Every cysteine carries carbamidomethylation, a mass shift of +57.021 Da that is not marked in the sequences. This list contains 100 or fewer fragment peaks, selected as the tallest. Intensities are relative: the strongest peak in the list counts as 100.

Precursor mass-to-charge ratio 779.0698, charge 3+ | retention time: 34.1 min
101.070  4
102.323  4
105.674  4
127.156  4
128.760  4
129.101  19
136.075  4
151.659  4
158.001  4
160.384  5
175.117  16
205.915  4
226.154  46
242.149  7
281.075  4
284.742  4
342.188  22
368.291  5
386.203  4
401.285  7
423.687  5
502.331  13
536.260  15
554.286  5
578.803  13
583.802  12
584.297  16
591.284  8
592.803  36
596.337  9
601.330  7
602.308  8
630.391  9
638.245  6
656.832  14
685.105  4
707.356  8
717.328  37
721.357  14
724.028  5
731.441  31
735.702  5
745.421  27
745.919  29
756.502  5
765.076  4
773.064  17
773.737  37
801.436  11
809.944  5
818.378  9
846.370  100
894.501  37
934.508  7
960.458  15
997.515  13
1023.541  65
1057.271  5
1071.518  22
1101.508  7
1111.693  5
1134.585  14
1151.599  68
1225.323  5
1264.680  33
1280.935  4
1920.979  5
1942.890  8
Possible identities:
1. ANRPYDEPKLQEYTQTILR: 0.99
Modified residues: none
Molecular formula: C103H163N29O33
Precursor error: -4.0 ppm
Intensity explained: 77%
Cleavages seen: 13 of 18
Protein match: Calretinin (CALB2, P22676)
Peaks accounted for: 175.117 y1, 401.285 y3, 502.331 y4, 630.391 y5, 731.441 y6, 894.501 y7, 1023.541 y8, 1151.599 y9, 1264.680 y10, 745.421 y12^2, 809.944 y13^2, 997.515 y16^2, 342.188 b3, 602.308 b5, 717.328 b6, 846.370 b7, 423.687 b7^2, 1071.518 b9, 536.260 b9^2, 592.803 b10^2, 656.832 b11^2, 721.357 b12^2, 1134.585 y9-NH3, 801.436 y13-NH3^2, 584.297 b5-H2O, 583.802 b10-H2O^2, 818.378 a7, 773.064 parent-H2O^3, 226.154 internal-PK, 242.149 internal-LQ, 596.337 internal-PKLQE, 101.070 imm. Q, 136.075 imm. Y, 745.919 y12^2 13C

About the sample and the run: Organism: Homo sapiens. The protease used was trypsin. Fragmentation: HCD.